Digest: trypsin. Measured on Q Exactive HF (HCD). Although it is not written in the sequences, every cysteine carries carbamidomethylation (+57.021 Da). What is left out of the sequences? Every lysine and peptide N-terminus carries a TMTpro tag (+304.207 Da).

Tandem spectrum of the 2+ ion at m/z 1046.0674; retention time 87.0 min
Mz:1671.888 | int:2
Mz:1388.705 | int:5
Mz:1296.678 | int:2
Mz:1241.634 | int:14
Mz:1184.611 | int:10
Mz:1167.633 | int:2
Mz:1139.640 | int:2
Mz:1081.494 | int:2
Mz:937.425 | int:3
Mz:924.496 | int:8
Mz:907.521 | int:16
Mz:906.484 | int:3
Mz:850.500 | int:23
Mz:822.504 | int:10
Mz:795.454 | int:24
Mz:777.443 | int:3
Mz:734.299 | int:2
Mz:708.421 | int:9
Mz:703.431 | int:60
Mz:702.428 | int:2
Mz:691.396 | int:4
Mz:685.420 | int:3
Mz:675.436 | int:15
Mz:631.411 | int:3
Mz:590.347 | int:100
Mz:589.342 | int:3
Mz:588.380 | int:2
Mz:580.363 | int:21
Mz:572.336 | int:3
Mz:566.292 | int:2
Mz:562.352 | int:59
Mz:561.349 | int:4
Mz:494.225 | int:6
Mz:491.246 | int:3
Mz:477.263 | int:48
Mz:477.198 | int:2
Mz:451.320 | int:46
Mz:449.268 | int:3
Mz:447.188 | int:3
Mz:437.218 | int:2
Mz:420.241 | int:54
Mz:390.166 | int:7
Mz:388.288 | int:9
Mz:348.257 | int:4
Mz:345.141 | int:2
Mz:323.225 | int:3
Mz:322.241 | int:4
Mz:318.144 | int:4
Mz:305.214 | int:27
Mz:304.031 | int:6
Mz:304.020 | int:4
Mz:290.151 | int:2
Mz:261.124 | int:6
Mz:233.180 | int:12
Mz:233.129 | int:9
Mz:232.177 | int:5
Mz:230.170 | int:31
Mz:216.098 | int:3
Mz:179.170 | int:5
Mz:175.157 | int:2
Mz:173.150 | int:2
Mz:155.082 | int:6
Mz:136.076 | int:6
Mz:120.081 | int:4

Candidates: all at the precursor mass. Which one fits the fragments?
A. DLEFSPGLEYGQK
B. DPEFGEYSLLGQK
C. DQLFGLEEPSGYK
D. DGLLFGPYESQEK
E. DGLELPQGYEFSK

D; DGLLFGPYESQEK. Matched b and y ions by option: 3 for A, 3 for B, 3 for C, 17 for D and 6 for E.

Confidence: 99%
Identified fragments: y1 at 451.320; y2 at 580.363; y3 at 708.421; y4 at 795.454; y5 at 924.496; y7 at 1184.611; y8 at 1241.634; y9 at 1388.705; y12 at 1671.888; b1 at 420.241; b2 at 477.263; b3 at 590.347; b4 at 703.431; b5 at 850.500; b6 at 907.521; b8 at 1167.633; b9 at 1296.678; y3-NH3 at 691.396; y4-H2O at 777.443; y5-H2O at 906.484; b3-H2O at 572.336; b4-H2O at 685.420; a2 at 449.268; a3 at 562.352; a4 at 675.436; a5 at 822.504; a8 at 1139.640; internal-GP at 155.082; internal-SQ at 216.098; internal-PY-CO at 233.129; internal-PY at 261.124; internal-GPY at 318.144; internal-ESQ at 345.141; internal-PYE at 390.166; internal-GPYE at 447.188; internal-PYES at 477.198; internal-PYESQE at 734.299; Imm-F at 120.081; Imm-Y at 136.076; tag ion at 305.214